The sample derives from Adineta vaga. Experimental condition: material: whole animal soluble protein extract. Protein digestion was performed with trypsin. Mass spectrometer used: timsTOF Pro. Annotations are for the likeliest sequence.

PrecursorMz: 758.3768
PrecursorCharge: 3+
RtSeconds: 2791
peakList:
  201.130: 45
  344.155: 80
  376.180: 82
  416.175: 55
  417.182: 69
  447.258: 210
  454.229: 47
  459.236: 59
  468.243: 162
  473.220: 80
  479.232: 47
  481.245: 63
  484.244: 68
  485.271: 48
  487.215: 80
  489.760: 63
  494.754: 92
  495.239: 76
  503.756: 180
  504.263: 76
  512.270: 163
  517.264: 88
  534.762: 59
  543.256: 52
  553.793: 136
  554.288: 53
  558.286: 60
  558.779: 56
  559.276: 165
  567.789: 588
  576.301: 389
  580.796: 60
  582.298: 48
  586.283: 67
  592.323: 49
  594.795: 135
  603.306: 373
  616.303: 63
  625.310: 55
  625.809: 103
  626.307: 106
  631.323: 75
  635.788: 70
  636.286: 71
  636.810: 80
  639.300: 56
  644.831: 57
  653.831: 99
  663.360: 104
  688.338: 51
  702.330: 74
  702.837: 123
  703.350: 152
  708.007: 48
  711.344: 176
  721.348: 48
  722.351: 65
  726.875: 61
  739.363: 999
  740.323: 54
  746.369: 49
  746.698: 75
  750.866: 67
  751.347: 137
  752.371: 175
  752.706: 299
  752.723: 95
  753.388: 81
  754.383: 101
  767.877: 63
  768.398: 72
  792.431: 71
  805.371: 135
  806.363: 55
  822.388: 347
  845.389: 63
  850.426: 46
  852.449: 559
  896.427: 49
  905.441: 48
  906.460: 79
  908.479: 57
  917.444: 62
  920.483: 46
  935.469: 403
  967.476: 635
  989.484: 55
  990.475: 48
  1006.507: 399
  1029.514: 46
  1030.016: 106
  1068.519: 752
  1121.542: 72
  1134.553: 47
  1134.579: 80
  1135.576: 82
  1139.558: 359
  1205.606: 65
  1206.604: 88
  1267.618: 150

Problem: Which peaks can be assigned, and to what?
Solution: 739.363 -> y(6) | 1068.519 -> y(9) | 967.476 -> y(8) | 567.789 -> b(11)^2 | 852.449 -> y(7) | 935.469 -> b(9) | 1006.507 -> b(10) | 576.301 -> y(5) | 603.306 -> b(12)^2 | 1139.558 -> y(10) | 822.388 -> b(8) | 752.706 -> precursor-NH3^3 | 447.258 -> y(4) | 503.756 -> b(10)^2 | 711.344 -> b(14)^2 | 752.371 -> precursor-H2O^3 | 559.276 -> y(5)-NH3 | 468.243 -> b(9)^2 | 1267.618 -> y(11) | 751.347 -> b(7) | 805.371 -> b(8)-NH3 | 594.795 -> b(12)-NH3^2 | 702.837 -> b(14)-NH3^2 | 626.307 -> y(11)-NH3^2 13C | 1030.016 -> y(19)^2 13C | 625.809 -> y(11)-NH3^2 | 653.831 -> b(13)^2 | 494.754 -> b(10)-H2O^2 | 1206.604 -> b(12) 13C | 376.180 -> b(7)^2 | 753.388 -> y(14)-NH3^2 | 344.155 -> b(3) | 495.239 -> b(10)-NH3^2 | 702.330 -> b(14)-H2O^2 | 1121.542 -> y(10)-H2O | 484.244 -> y(8)^2 | 1205.606 -> b(12) | 767.877 -> b(15)^2 | 558.286 -> y(5)-H2O | 534.762 -> y(9)^2 | 459.236 -> b(9)-H2O^2 | 644.831 -> b(13)-H2O^2 | 558.779 -> b(11)-H2O^2 | 625.310 -> y(11)-H2O^2 | 989.484 -> b(10)-NH3 | 543.256 -> b(5) | 905.441 -> b(17)-NH3^2 | 721.348 -> y(6)-H2O | 1134.553 -> b(11) | 1029.514 -> y(19)^2

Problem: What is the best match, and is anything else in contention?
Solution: TNQQAHAALAQATDLYETAQK
Posterior probability: 99%